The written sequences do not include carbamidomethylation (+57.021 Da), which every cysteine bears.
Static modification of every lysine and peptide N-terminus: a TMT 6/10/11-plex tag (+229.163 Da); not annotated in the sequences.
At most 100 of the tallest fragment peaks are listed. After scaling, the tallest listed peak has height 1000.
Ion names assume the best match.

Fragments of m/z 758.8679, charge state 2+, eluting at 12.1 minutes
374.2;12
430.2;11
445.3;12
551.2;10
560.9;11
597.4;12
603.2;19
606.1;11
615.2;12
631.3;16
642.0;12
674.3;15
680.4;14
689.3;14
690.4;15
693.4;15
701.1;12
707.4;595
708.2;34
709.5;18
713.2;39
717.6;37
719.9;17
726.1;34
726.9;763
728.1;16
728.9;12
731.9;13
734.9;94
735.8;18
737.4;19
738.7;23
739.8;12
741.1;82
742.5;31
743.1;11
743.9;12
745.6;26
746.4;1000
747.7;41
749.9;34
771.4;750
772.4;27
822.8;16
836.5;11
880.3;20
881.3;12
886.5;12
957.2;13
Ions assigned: 771.4 -> y7, 746.4 -> b6, 749.9 -> precursor-H2O 2+, 772.4 -> y7 M+1
Possible sequences: {"SGAGEDPPM[Oxidation]PASR": "98%"}
PTMs: oxidation on M9; Mass error: +1.4 ppm; Bonds covered: 1 of 12; Source protein: Transforming acidic coiled-coil-containing protein 3 (TACC3, Q9Y6A5); Residues: 388-400; Organism: Homo sapiens; Precursor neutral mass: 1515.721 Da; Order not fixed by the main ion series: S1-D6, P7-R13

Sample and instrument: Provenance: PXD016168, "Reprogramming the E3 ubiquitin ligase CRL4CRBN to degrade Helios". This one is from Homo sapiens. Sample details: run type: fraction series; strain: Jurkat; material: cells; health: T-cell acute lymphoblastic leukemia cell line; time: 4 hours; tmt channels: vehicle (DMSO) x3, ALV1 1 µM, ALV2 1 µM; fraction: 4. The digest was prepared with trypsin. Setup: Orbitrap Fusion Lumos, CID. Fragments were measured at unit resolution, so match them within 0.5 m/z.